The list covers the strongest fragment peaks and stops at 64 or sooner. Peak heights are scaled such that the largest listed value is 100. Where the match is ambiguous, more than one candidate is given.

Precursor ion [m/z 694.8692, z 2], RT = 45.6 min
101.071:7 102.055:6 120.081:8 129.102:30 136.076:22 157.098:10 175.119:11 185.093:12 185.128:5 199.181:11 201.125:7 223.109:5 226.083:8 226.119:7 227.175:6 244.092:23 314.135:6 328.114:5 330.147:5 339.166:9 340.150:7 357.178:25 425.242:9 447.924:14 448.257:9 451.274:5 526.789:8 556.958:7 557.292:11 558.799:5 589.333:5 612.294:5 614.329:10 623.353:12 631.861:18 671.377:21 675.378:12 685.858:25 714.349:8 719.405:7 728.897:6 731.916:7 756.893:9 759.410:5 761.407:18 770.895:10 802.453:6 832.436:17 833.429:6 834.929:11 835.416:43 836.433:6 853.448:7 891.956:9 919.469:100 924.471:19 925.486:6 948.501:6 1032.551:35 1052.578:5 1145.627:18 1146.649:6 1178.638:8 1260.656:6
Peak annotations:
175.12  y1 +R
451.27  y3 +YL
614.33  y4 +Y
761.41  y5 +F
832.44  y6 +A
919.47  y7 +S
1032.55  y8 +I
1145.63  y9 +L
1260.66  y10 +D
244.09  b2 +QD
357.18  b3 +L
557.29  b5 +IS
226.08  b2-H2O
339.17  b3-H2O
340.15  b3-NH3
101.07  a1
685.86  p-H2O^2
199.18  int(LI-CO)
201.13  int(IS)
227.18  int(LI)
120.08  F immonium
136.08  Y immonium
Interpretation: QDLISAFYYLR (prob. 99%)
Molecular formula: C66H97N15O18
Precursor mass error: +7.4 ppm
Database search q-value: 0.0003
Protein: ATP-dependent exonuclease (Celly_1078, F0REV2)
Residues: 140-150
Precursor neutral mass: 1387.724 Da
Specificity: one end was not made by the enzyme

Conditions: The study covers Cellulophaga lytica and Pseudosulfitobacter pseudonitzschiae. Conditions of this sample: material: cells from agar colonies; medium: RMAR agar (1.2% agar). The peptides come from proteins digested with trypsin. The peptide ions were fragmented by HCD; the mass spectrometer was Orbitrap Exploris 480.